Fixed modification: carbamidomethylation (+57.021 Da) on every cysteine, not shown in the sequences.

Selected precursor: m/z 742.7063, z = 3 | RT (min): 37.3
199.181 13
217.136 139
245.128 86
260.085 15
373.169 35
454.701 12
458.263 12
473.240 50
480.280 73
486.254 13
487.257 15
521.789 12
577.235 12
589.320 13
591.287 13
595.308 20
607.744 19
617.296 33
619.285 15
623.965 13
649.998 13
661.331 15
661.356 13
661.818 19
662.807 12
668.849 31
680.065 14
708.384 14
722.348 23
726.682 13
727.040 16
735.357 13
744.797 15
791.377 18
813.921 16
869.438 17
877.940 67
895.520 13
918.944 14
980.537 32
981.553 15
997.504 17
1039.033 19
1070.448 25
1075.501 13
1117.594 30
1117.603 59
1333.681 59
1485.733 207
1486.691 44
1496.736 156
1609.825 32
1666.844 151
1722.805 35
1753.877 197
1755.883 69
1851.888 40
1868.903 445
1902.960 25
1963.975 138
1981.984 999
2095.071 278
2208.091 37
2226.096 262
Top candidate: MLLDSGLYTDHSGKLDGYLK
ID confidence: 99%
Close rivals: none close
Formula: C99H156N24O32S
Error: -3.0 ppm
Matched intensity: 77%
Bond coverage: 13 of 19
Precursor neutral mass: 2225.097 Da
Stretches of unproven order: T9-D10, S12-K14, G17-K20
Identified fragments: a2 at 217.136, b2 at 245.128, int. DSG at 260.085, int. LDSG at 373.169, b4 at 473.240, y4 at 480.280, y5 at 595.308, b6 at 617.296, y18^3+ at 661.331, y6 at 708.384, y9 at 980.537, y19-H2O^2+ at 1039.033, y10 at 1117.603, y12 at 1333.681, y13 at 1496.736, y14 at 1609.825, y15 at 1666.844, y16 at 1753.877, y17-NH3 at 1851.888, y17 at 1868.903, y18-H2O at 1963.975, y18 at 1981.984, y19 at 2095.071, p at 2226.096

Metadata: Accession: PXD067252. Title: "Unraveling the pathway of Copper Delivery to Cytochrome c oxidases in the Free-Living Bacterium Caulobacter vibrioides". The sample is from Caulobacter vibrioides NA1000. Peptides were produced with trypsin as the protease. The data come from timsTOF Pro.